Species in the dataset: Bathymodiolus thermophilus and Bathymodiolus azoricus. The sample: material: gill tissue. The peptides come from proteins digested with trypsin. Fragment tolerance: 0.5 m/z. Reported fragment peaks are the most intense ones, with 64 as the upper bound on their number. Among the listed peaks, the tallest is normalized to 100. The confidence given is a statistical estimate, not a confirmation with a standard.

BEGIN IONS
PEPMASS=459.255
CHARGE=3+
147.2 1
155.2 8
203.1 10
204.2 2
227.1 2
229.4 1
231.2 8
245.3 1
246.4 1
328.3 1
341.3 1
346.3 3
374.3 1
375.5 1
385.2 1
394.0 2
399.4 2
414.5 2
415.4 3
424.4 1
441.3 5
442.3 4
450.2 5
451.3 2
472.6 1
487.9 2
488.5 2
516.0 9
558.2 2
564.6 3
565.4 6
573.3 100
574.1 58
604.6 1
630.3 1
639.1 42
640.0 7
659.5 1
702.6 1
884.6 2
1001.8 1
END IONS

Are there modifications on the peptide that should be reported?
Modifications to report: none.

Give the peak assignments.
y9(2+)	516.0
y10(2+)	573.3
y11(2+)	639.1
b2	231.2
b3	346.3
y10-H2O(2+)	564.6
a2	203.1

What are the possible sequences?
VMDSLKVDLIDK
P(correct): 0.99